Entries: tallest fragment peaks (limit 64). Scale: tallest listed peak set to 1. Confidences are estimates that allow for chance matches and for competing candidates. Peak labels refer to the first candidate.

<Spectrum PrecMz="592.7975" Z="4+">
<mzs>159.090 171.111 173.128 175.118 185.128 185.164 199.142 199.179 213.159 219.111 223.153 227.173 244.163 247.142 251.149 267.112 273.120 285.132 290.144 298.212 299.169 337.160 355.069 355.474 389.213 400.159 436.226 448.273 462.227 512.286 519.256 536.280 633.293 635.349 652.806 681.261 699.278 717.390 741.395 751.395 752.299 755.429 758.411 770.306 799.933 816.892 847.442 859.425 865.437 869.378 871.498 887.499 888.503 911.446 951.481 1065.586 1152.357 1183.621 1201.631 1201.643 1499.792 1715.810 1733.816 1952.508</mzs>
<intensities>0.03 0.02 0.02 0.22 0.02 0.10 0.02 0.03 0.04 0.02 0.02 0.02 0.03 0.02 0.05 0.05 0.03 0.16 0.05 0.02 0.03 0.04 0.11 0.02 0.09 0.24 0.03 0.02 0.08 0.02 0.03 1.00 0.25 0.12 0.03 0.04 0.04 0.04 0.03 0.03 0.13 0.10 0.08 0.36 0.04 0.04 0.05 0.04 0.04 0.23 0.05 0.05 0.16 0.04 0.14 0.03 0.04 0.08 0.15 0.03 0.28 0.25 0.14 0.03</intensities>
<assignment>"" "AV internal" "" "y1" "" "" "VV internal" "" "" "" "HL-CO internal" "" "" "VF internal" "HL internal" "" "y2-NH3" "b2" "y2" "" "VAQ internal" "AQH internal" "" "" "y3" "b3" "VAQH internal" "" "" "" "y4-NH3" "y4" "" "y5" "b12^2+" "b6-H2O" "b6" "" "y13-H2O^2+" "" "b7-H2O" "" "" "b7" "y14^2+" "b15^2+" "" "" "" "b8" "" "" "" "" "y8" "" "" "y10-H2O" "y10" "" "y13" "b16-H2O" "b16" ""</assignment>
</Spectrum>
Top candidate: FHDPDSAVVAQHLTNTVFVDR
Match confidence: firm
Molecular formula: C105H158N30O33
Monoisotopic mass: 2367.1608 Da
Error: +0.1 ppm
Matched intensity: 71%
Cleavages seen: 14 of 20
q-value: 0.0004
Source protein: Serine/arginine-rich splicing factor 11 (SRSF11, Q05519)
Residues: 83-103
Organism: Homo sapiens
Observed mass: 2367.161 Da

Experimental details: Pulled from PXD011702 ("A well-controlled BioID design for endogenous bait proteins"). The biological material was derived from Homo sapiens. HCT116 cells, doxorubicin 1 µM and biotin 50 µM for 24 h, RIPA lysis, streptavidin bead enrichment of biotinylated proteins, on-bead trypsin digestion, label-free LC-MS/MS on Q Exactive (HCD). The sample: strain: HCT116; material: cells; treatment: doxorubicin and biotin; dose: doxorubicin 1 µM; biotin 50 µM; time: 24 h; medium: McCoy's 5A with dialyzed FBS; extract: streptavidin enrichment of biotinylated proteins. The protease here was trypsin. What were the spectra measured on? Q Exactive. The peak lists were processed by MaxQuant, which moves fragments of known charge to their 1+ m/z.